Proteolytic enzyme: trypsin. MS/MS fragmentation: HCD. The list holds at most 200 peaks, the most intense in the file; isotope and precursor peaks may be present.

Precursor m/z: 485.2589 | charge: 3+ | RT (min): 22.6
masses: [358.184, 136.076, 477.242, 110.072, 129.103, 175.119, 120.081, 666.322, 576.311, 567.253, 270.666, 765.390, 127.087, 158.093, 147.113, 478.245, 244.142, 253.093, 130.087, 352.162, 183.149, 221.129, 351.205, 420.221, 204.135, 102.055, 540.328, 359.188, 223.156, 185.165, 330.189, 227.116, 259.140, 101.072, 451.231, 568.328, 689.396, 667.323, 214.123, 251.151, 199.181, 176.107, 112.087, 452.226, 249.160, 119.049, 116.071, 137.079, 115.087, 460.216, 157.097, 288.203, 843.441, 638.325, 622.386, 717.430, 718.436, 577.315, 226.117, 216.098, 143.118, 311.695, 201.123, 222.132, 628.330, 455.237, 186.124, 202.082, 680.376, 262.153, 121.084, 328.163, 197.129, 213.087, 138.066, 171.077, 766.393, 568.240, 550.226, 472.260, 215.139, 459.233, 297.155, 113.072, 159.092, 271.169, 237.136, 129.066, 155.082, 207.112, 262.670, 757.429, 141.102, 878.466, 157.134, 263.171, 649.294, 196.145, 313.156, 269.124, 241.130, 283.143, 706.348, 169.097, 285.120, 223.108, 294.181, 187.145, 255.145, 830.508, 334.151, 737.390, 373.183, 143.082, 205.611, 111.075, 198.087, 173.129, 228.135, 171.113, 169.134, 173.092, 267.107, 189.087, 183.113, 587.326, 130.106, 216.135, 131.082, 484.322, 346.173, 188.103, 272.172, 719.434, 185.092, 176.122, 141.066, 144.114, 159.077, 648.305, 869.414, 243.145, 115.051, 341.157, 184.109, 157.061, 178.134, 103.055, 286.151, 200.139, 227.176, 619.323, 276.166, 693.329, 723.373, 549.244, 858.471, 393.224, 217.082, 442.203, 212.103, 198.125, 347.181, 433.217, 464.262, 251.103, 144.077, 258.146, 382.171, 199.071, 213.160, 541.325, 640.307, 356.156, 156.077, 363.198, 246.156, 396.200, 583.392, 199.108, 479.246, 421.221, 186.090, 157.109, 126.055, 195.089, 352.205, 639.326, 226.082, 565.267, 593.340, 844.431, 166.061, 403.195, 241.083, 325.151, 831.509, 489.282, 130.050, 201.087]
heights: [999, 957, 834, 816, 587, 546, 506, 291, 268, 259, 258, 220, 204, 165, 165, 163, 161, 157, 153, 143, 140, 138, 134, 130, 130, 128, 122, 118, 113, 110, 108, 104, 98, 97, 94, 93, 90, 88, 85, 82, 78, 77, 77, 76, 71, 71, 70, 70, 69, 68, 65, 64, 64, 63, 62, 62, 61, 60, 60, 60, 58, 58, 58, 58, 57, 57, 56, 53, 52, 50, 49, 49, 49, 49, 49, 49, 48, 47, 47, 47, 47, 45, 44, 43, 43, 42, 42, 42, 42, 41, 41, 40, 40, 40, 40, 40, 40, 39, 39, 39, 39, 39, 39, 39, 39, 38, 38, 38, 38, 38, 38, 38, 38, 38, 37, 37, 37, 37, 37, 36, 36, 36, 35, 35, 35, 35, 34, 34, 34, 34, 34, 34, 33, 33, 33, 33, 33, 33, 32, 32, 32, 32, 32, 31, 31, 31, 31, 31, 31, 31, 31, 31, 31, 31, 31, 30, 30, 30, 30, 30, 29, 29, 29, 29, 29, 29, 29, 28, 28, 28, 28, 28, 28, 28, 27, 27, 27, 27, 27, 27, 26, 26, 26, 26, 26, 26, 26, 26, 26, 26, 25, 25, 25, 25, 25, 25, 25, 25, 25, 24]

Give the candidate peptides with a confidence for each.
NTVHDVVLVGGSTR [90%]

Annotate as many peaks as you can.
immonium H = 110.072, immonium H M+1 = 111.075, immonium R-NH3 = 112.087, y1-H2O = 157.109, y1-NH3 = 158.093, y1 = 175.119, y1 M+1 = 176.122, a2 = 188.103, b2-H2O = 198.087, b2-NH3 = 199.071, internal GGS = 202.082, b2 = 216.098, y2-NH3 = 259.140, y2 = 276.166, b3-H2O = 297.155, b6-NH3++ = 325.151, y3-NH3 = 346.173, internal VHD = 352.162, y3 = 363.198, y4-NH3 = 403.195, y4 = 420.221, y4 M+1 = 421.221, internal VHDV = 451.231, b4 = 452.226, y5-H2O = 459.233, y5-NH3 = 460.216, y5 = 477.242, y5 M+1 = 478.245, y5 M+2 = 479.246, b5-H2O = 549.244, b5-NH3 = 550.226, b5 = 567.253, y6 = 576.311, y6 M+1 = 577.315, a6 = 638.325, a6 M+1 = 639.326, b6-H2O = 648.305, b6-NH3 = 649.294, b6 = 666.322, b6 M+1 = 667.323, y7 = 689.396, a7 = 737.390, b7 = 765.390, b7 M+1 = 766.393

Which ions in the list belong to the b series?
b2, b4, b5, b6 and b7.

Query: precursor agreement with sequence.
The calculated m/z equals 485.2634; accordingly, the error equals -9.4 ppm.